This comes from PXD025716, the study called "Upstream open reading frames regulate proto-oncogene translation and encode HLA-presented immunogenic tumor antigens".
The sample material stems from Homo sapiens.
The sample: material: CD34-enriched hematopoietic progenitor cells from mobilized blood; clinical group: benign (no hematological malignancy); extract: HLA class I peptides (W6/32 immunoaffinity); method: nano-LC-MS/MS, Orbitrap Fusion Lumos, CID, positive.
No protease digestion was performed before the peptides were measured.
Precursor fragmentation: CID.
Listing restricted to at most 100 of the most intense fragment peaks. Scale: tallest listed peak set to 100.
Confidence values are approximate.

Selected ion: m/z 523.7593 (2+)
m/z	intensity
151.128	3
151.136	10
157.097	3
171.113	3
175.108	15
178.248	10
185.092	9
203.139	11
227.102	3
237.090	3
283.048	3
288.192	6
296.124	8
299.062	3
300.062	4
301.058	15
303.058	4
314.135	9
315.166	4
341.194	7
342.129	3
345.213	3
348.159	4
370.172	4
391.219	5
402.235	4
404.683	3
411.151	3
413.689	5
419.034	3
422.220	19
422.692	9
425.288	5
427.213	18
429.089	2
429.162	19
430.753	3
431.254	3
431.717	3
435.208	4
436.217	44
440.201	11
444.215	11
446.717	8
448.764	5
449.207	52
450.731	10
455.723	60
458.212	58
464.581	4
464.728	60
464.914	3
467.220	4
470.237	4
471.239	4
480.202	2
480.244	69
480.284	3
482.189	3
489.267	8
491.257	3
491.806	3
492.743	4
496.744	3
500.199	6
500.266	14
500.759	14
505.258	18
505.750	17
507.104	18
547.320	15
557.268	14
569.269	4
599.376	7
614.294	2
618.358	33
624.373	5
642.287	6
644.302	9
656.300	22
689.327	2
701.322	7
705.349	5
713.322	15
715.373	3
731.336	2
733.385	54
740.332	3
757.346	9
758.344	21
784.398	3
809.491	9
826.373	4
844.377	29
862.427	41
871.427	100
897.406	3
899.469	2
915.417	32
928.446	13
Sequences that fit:
  SPEDARTSAL	99%
Mods: none | Formula: C42H71N13O18 | Calculated mass: 1045.5040 Da | Error: +0.0 ppm | Cleavages seen: 9 of 9 | Protein match: Ceramide-1-phosphate transfer protein (CPTP, Q5TA50) | Organism: Homo sapiens | Measured neutral mass: 1045.504 Da | Order not fixed by the main ion series: none
Assignments: {"y9++": 480.244, "b9++": 458.212, "y7": 733.385, "b9-H2O++": 449.207, "y8": 862.427, "y6": 618.358, "b9": 915.417, "b8": 844.377, "b6": 656.300, "b4": 429.162, "y5": 547.320, "y2": 203.139, "b3": 314.135, "b8++": 422.692, "b7": 757.346, "b2": 185.092, "b3-H2O": 296.124, "b5": 500.199, "y4": 391.219, "b8-H2O++": 413.689, "b8-H2O": 826.373, "y9-H2O++": 471.239, "PEDAR internal": 569.269, "b7-H2O++": 370.172, "PED internal": 342.129, "y7-H2O": 715.373, "PE internal": 227.102, "b9-H2O": 897.406, "y8++": 431.717, "a2": 157.097, "b5-H2O": 482.189, "b4-H2O": 411.151}
Another precursor seems to contribute: SPRSESGGLGV, charge 2, m/z 523.27; its peaks: y2 175.108, y3 288.192, b3 341.194, y4 345.213, y5 402.235, y6 489.267, b5 557.268, b6 644.302, b7 701.322, b8 758.344, b9 871.427, b10 928.446